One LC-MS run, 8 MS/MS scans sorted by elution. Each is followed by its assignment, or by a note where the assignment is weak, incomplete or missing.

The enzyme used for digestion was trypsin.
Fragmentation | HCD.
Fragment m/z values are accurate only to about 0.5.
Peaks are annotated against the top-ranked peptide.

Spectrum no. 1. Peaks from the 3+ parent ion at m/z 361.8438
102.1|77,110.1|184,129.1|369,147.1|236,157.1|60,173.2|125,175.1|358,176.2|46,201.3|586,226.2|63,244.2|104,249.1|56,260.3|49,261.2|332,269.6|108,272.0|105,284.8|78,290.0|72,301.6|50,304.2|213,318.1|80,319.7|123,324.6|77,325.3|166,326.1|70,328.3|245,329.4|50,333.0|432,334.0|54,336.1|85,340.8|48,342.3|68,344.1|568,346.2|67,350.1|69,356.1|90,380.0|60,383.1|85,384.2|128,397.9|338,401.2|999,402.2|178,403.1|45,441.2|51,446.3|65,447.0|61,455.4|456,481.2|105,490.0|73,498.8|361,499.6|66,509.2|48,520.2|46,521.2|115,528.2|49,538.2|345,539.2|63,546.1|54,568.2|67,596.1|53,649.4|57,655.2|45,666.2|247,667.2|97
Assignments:
- y2 +ER, 304.2
- y3 +P, 401.2
- y4 +H, 538.2
- y4++, 269.6
- y6++ +KQ, 397.9
- y8++ +SD, 498.8
- b6++, 342.3
- y3-NH3, 384.2
- b3-H2O, 272.0
- a2, 147.1
- y1 or b2, 175.1
- y3++ or b4-NH3++, 201.3
- y7++ or b8++, 455.4
- y5 or b6-NH3, 666.2
- prec-H2O+++, 356.1
- imm. H, 110.1
- y3 M+1, 402.2
- y4 M+1, 539.2
Putative IDs: {"SSDKQHPER": "secure, 99%"}
Modified residues: none | Formula: C43H70N16O17 | Bond coverage: 5 of 8

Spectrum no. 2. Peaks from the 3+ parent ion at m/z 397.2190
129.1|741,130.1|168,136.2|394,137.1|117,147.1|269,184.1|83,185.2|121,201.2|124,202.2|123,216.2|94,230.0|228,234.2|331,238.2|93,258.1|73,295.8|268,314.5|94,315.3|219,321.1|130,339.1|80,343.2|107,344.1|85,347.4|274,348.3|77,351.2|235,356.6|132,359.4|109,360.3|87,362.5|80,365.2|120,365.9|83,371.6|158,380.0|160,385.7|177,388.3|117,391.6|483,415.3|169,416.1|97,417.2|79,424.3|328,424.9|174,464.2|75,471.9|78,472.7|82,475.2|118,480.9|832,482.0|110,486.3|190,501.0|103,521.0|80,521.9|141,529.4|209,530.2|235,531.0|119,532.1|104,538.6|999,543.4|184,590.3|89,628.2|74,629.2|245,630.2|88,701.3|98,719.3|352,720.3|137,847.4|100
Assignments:
- y1 +K, 147.1
- y2 +S, 234.2
- y3 +I, 347.4
- y4 +K, 475.2
- y5 +D, 590.3
- y5++, 295.8
- y6 +E, 719.3
- y7 +K, 847.4
- y7++, 424.3
- y8++ +L, 480.9
- y9++ +D, 538.6
- b2 +ND, 230.0
- b3 +L, 343.2
- y1-H2O, 129.1
- y2-H2O, 216.2
- y8-H2O++, 471.9
- prec-H2O+++, 391.6
- y6 M+1, 720.3
Putative IDs: {"NDLKEDKISK": "secure, 99%"}
Modified residues: none | Formula: C50H88N14O19 | Bond coverage: 9 of 9

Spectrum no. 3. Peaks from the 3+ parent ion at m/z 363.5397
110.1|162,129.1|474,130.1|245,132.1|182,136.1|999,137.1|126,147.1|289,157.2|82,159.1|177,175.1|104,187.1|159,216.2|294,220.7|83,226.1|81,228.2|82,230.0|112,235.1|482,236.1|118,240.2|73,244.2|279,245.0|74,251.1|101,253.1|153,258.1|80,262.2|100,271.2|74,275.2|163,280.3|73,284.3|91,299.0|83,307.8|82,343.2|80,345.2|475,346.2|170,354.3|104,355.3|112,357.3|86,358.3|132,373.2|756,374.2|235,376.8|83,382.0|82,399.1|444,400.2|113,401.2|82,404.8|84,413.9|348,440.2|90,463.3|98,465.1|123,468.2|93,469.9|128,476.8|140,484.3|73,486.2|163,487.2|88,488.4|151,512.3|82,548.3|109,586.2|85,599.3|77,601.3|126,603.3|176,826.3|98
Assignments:
- y1 +R, 175.1
- y3 +VV, 373.2
- y4 +L, 486.2
- y6++ +TT, 345.2
- b2 +QT, 230.0
- b7, 603.3
- b6-H2O, 484.3
- b9-H2O++, 399.1
- y3 M+1, 374.2
Putative IDs: {"QTGGGTTLVVR": "favoured, 75%", "GGDAGQKVTKK": "outside chance, 10%", "another sequence or form": "outside chance, 15%"}

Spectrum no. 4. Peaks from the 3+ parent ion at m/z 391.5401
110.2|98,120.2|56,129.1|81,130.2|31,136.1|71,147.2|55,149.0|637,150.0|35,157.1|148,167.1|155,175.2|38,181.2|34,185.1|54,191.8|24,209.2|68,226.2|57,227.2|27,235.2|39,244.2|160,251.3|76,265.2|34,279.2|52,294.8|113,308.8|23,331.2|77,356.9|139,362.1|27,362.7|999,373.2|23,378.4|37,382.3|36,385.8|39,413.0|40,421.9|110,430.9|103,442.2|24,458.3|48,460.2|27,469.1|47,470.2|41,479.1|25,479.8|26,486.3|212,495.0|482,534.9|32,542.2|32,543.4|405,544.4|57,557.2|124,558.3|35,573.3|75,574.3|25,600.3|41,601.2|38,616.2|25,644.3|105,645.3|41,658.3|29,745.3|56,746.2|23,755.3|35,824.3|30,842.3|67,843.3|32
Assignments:
- y1 +K, 147.2
- y2 +P, 244.2
- y3 +S, 331.2
- y4 +E, 460.2
- y5 +P, 557.2
- y5++, 279.2
- y7++ +RF, 430.9
- y8++ +Q, 495.0
- y9++ +P, 543.4
- y9+++, 362.7
- b2 +SP, 185.1
- b4 +QR, 469.1
- b5 +F, 616.2
- b5++, 308.8
- y1-H2O, 129.1
- y4-H2O, 442.2
- b2-H2O, 167.1
- a2 or b3++, 157.1
- b7++ or y7-H2O++, 421.9
- imm. F, 120.2
- y5 M+1, 558.3
Putative IDs: {"SPQRFPESPK": "secure, 99%"}
Modified residues: none | Formula: C52H81N15O16 | Bond coverage: 9 of 9

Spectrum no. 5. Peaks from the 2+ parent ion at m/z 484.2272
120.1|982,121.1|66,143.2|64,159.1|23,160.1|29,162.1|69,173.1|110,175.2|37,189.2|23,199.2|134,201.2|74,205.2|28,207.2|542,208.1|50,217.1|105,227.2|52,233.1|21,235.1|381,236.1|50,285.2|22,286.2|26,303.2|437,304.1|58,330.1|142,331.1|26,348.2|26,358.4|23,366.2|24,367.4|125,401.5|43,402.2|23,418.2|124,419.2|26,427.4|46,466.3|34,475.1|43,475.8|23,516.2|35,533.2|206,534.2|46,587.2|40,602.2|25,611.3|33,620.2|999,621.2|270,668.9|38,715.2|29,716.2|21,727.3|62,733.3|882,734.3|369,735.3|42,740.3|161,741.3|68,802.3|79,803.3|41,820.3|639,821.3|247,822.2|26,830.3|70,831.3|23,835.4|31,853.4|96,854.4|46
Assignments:
- y1 +R, 175.2
- y2 +Q, 303.2
- y3 +D, 418.2
- y4 +D, 533.2
- y5 +S, 620.2
- y6 +L, 733.3
- y6++, 367.4
- y7 +S, 820.3
- b2 +FS, 235.1
- b3 +L, 348.2
- y2-H2O, 285.2
- y2-NH3, 286.2
- y4-NH3, 516.2
- y5-H2O, 602.2
- y7-H2O, 802.3
- b2-H2O, 217.1
- b3-H2O, 330.1
- a2, 207.2
- y3 M+1, 419.2
- y4 M+1, 534.2
- y5 M+1, 621.2
- y6 M+1, 734.3
- y7 M+1, 821.3
Putative IDs: {"FSLSDDQR": "secure, 99%"}
Modified residues: none | Formula: C40H62N12O16 | Bond coverage: 7 of 7

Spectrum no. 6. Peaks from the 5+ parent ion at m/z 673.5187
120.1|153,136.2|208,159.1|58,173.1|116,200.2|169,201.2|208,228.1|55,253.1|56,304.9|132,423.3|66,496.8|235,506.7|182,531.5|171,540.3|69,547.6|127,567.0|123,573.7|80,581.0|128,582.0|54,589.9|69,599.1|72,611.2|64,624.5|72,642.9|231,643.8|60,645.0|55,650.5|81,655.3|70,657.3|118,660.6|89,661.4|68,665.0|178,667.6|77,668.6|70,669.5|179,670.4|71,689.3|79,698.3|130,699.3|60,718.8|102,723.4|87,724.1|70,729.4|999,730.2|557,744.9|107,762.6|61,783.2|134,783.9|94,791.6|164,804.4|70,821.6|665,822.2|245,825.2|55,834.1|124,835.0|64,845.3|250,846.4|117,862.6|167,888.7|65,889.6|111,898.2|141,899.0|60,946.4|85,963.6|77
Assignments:
- y4++, 304.9
- y5 +D, 723.4
- y10++, 650.5
- y13++ +TEH, 834.1
- y14++ +Q, 898.2
- y15++ +M, 963.6
- y15+++, 642.9
- y17+++ +YP, 729.4
- y19+++ +SV, 791.6
- b5, 611.2
- b6 +S, 698.3
- b7 +F, 845.3
- b7++, 423.3
- b8++ +M(+15.99), 496.8
- b9++ +S, 540.3
- b10++ +V, 589.9
- b2-NH3, 253.1
- imm. F, 120.1
- imm. Y, 136.2
- b6 M+1, 699.3
- b7 M+1, 846.4
Putative IDs: {"LRPEDSFM(+15.99)SVYPMQTEHHQTPLDYNRR": "probable, 90%", "LRPEDSFMSVYPM(+15.99)QTEHHQTPLDYNRR": "outside chance, 10%"}
Modified residues: oxidation on M8 | Formula: C145H219N43O46S2 | Bond coverage: 12 of 26

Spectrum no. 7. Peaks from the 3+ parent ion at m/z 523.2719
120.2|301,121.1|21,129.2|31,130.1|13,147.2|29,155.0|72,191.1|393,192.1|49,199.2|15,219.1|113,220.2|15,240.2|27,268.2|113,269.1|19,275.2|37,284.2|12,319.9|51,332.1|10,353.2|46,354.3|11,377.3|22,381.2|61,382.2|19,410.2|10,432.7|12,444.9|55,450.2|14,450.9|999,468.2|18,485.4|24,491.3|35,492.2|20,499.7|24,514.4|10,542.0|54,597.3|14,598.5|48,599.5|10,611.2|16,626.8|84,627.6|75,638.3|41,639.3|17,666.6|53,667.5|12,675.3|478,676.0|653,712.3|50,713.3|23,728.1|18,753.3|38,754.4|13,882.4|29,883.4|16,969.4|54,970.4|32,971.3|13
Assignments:
- y1 +K, 147.2
- y2 +K, 275.2
- y4 +SE, 491.3
- y5 +F, 638.3
- y5++, 319.9
- y6 +D, 753.3
- y6++, 377.3
- y7 +E, 882.4
- y8 +S, 969.4
- y8++, 485.4
- y9++ +I, 542.0
- y10++ +I, 598.5
- y11++ +G, 626.8
- y12++ +P, 675.3
- y12+++, 450.9
- b2 +AF, 219.1
- a2, 191.1
- imm. F, 120.2
- y5 M+1, 639.3
- y6 M+1, 754.4
- y7 M+1, 883.4
- y8 M+1, 970.4
Putative IDs: {"AFPGIISEDFSEKK": "secure, 99%"}
Modified residues: none | Formula: C72H110N16O23 | Bond coverage: 11 of 13

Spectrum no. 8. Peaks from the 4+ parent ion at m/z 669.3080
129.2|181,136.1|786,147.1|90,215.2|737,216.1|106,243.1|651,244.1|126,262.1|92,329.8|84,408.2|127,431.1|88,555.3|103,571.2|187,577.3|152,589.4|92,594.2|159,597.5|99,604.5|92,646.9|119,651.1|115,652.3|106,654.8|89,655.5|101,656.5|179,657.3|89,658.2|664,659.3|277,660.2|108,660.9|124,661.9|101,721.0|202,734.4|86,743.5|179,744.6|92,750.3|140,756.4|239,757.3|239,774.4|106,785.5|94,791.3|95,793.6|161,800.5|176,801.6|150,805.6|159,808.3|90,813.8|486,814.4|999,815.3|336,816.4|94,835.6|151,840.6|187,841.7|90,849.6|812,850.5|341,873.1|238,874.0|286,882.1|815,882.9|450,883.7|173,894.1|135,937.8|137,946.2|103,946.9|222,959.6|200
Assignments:
- y1 +K, 147.1
- y3 +NM(+15.99), 408.2
- y4 +Y, 571.2
- y5 +S, 658.2
- y5++, 329.8
- y6 +V, 757.3
- y7 +G, 814.4
- b7, 808.3
- b11++, 656.5
- b12++ +E, 721.0
- b14++ +AD, 813.8
- b17++ +AYG, 959.6
- y1-H2O, 129.2
- b7-NH3, 791.3
- b13++ or b20+++, 756.4
- b15++ or y22+++, 849.6
- imm. Y, 136.1
- y5 M+1, 659.3
- y7 M+1, 815.3
Putative IDs: {"KDSGQYEKDFLEADAYGVSYNM(+15.99)K": "secure, 99%"}
Modified residues: oxidation on M22 | Formula: C117H172N28O42S | Bond coverage: 10 of 22